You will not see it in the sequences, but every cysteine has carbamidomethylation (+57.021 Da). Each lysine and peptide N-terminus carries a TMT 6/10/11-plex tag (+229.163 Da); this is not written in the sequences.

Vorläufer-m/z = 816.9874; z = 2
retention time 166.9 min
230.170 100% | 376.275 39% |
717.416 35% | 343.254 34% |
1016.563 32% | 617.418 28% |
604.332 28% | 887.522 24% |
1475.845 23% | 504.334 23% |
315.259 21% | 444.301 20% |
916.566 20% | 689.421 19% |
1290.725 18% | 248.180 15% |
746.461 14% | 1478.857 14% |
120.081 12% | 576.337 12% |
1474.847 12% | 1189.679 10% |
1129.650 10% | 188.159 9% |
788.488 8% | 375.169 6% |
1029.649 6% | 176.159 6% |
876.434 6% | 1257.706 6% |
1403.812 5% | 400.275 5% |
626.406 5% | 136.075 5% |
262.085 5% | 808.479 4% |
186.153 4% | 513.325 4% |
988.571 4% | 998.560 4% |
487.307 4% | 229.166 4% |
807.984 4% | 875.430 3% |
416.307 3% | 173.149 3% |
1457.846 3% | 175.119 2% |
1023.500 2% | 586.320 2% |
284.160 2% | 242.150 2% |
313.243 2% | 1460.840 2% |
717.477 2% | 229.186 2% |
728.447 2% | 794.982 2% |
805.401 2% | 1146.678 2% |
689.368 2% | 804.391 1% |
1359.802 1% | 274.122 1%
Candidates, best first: {"LTCLVAELQK": "99%"}
Error: -5.1 ppm; Explained intensity: 76%; From protein: FYVE and coiled-coil domain-containing protein 1 (FYCO1, Q9BQS8); Protein positions: 291-300; Organism: Homo sapiens; Residues the ladder does not order: V5-A6
Peak identities: intact tag at 230.170, y1 at 376.275, b4 at 717.416, b1 at 343.254, b7 at 1016.563, y3 at 617.418, b3 at 604.332, b6 at 887.522, y2 at 504.334, a1 at 315.259, b2 at 444.301, y6 at 916.566, a4 at 689.421, y9 at 1290.725, y4 at 746.461, a3 at 576.337, y8 at 1189.679, b8 at 1129.650, int. TCL at 375.169, y7 at 1029.649, b9 at 1257.706, int. TC at 262.085, p-17^2+ at 808.479, a7 at 988.571, b7-18 at 998.560, y2-17 at 487.307, p-18^2+ at 807.984, a2 at 416.307, b3-18 at 586.320, int. LQ at 242.150, y4-18 at 728.447, int. CL at 274.122

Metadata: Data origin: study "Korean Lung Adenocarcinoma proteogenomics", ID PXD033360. Organism of origin: Homo sapiens. Conditions of this sample: material: lung tissue; clinical group: never-smoker lung adenocarcinoma without EGFR or ALK alteration; extract: tryptic peptides, high-pH reversed-phase fraction, global proteome; fraction: 21. Digested with trypsin. Note that the data were acquired on Q Exactive with HCD fragmentation.